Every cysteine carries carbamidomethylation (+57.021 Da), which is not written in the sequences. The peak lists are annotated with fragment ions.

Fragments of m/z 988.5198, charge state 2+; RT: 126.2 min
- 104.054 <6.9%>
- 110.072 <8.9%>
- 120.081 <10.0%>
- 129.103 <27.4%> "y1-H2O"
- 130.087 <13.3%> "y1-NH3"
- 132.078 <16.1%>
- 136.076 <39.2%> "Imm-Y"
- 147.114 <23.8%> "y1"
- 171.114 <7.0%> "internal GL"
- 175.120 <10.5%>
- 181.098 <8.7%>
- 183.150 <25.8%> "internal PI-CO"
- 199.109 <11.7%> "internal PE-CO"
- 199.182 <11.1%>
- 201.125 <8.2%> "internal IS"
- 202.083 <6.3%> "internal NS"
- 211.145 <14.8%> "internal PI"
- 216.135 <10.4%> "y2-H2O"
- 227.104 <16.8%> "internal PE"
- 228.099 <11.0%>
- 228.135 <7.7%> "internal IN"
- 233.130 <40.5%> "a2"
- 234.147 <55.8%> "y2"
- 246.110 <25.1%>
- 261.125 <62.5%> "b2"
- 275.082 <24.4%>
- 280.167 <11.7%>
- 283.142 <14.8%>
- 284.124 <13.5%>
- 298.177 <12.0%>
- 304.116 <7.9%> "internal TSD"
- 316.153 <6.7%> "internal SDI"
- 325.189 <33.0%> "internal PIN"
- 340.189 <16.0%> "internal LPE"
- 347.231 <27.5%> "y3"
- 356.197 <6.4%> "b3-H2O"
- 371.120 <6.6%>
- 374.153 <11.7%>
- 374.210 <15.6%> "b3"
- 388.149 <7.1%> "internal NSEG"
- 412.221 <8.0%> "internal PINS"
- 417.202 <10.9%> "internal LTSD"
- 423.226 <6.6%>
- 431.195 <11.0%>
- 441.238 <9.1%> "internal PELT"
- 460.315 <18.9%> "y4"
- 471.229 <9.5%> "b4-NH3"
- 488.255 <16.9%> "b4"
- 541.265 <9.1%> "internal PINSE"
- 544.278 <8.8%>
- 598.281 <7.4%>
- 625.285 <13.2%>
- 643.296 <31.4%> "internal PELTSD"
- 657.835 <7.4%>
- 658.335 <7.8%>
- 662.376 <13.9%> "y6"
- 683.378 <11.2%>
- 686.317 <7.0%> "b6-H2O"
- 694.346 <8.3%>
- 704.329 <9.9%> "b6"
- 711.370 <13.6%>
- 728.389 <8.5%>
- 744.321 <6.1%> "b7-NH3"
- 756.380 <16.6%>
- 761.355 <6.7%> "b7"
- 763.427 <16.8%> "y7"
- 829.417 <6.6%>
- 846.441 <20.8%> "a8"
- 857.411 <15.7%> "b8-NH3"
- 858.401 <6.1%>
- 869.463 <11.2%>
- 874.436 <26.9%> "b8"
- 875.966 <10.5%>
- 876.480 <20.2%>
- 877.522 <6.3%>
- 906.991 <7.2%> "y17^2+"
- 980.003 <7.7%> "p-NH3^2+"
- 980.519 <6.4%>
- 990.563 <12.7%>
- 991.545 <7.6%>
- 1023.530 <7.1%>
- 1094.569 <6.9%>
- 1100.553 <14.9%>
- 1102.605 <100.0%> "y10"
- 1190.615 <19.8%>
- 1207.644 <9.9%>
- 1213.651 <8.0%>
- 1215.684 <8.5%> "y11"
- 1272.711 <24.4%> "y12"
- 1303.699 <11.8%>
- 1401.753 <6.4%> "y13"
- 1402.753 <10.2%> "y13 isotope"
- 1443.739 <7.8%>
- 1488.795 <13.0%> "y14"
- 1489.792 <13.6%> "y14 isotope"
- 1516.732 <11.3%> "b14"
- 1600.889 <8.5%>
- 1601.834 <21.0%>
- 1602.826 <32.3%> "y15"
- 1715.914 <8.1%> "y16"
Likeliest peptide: YPINSEGLPELTSDIISK
ID confidence: confident, 99%
Modifications: none
Formula: C88H142N20O31
Theoretical neutral mass: 1975.0150 Da
Mass error: +5.1 ppm
Share of listed intensity explained: 65%
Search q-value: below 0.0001
Organism: Candida albicans
Neutral mass: 1975.025 Da
Order not shown by the fragments: P9-L11, S13-D14

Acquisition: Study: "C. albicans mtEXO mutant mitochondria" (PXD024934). Taxonomy: Candida albicans. Conditions of this sample: material: isolated mitochondria; extract: FASP trypsin digest. Digest: trypsin. The spectra come from LTQ Orbitrap Elite, and fragmentation was by HCD.